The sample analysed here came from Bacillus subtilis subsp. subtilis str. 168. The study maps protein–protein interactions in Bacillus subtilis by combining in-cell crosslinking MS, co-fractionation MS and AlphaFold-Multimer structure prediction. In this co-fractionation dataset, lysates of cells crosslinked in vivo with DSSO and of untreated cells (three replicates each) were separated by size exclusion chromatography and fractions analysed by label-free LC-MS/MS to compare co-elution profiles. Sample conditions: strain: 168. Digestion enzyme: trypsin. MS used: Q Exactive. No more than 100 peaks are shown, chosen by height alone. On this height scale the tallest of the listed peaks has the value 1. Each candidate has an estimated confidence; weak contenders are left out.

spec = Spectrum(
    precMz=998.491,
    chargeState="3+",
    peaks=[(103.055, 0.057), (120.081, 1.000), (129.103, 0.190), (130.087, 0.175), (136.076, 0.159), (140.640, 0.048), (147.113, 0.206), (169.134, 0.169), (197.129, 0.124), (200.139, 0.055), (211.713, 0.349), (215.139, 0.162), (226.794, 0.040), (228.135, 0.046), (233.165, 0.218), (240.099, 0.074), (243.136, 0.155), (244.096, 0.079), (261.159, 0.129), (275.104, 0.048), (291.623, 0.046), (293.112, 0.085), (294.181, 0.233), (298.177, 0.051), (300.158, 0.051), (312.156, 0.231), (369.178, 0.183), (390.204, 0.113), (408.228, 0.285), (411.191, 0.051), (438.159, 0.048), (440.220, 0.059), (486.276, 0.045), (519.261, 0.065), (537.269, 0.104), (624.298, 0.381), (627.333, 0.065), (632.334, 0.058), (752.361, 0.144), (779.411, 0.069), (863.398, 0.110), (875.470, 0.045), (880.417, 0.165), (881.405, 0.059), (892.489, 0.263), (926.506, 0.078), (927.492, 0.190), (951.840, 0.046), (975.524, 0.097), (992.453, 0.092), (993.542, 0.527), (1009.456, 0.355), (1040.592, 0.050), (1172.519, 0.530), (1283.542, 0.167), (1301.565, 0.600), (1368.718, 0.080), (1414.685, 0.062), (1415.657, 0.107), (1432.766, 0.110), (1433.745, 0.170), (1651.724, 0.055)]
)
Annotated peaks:
120.08,immonium F
129.10,y1-H2O
130.09,y1-NH3
136.08,immonium Y
147.11,y1
169.13,int PV-CO
197.13,int PV
200.14,int NI-CO
215.14,int IT
228.14,int NI
233.17,int FI-CO
243.14,int IE
261.16,int FI
275.10,int EY-H2O
293.11,int EY
294.18,y2
298.18,int TPV
312.16,int PVD
369.18,int PVDG
390.20,b6²⁺
408.23,y3
486.28,b4-NH3
519.26,y4-H2O
537.27,y4
624.30,y5
632.33,b5
752.36,y6
779.41,b6
863.40,y7-NH3
875.47,b7-NH3
880.42,y7
892.49,b7
975.52,b8-H2O
992.45,y17-NH3²⁺
993.54,b8
1009.46,y8
1172.52,y9
1283.54,y10-H2O
1301.57,y10
1415.66,b24-NH3²⁺
1432.77,b13
First choice: KFNIEFITPVDGAFLEYEQQSENFK [0.99]
PTMs: none | Elemental formula: C139H201N31O43 | Theoretical neutral mass: 2992.4495 Da | Neutral mass: 2992.451 Da